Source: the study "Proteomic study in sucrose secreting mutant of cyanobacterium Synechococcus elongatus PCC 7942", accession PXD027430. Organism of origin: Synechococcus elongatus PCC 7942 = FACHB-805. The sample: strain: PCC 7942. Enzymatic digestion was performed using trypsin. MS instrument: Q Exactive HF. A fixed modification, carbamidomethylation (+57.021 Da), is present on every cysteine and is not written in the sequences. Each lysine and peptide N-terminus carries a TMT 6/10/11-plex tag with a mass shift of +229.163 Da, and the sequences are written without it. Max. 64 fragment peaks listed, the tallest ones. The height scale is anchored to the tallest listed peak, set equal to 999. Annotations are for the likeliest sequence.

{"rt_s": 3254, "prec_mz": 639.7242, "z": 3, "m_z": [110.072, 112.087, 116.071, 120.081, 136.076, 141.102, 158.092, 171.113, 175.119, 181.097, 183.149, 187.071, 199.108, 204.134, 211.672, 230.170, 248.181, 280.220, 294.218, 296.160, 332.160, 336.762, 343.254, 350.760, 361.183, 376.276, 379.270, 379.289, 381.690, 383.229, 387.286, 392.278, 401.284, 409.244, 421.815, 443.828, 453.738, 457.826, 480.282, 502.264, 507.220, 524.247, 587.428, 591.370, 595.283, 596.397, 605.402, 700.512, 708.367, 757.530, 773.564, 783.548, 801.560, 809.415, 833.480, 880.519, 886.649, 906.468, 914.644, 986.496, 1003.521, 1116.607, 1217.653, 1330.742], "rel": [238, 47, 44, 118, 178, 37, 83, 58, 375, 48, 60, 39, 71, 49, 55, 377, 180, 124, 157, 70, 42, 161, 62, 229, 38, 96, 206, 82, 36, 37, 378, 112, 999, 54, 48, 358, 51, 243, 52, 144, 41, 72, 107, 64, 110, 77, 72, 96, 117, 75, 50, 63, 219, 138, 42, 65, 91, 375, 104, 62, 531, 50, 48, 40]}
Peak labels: 401.28 (b3^2+), 1003.52 (y9), 230.17 (tag ion), 175.12 (y1), 906.47 (y8), 457.83 (b4^2+), 350.76 (b2^2+), 801.56 (b3), 136.08 (immonium Y), 294.22 (b1^2+), 502.26 (y9^2+), 809.42 (y7), 708.37 (y6), 392.28 (b3-H2O^2+), 595.28 (y5), 587.43 (b1), 914.64 (b4), 700.51 (b2), 886.65 (a4), 158.09 (y1-NH3), 596.40 (b7-H2O^2+), 605.40 (b7^2+), 524.25 (y4), 199.11 (PT internal), 296.16 (PPT internal), 783.55 (b3-H2O), 986.50 (y9-NH3), 171.11 (PT-CO internal), 409.24 (TIPP internal), 480.28 (PPTLA internal), 453.74 (y8^2+), 1116.61 (y10), 773.56 (a3), 1217.65 (y11), 181.10 (y3^2+), 112.09 (immonium R-NH3), 507.22 (y4-NH3), 1330.74 (y12), 187.07 (GE internal), 361.18 (y3), 383.23 (PTLA internal)
Interpretation: KLTIPPTLAYGER [secure]
Formula: C83[13C]8H151N19[15N]2O23
Calculated mass: 1916.1501 Da
Intensity explained: 69%
Species: Synechococcus elongatus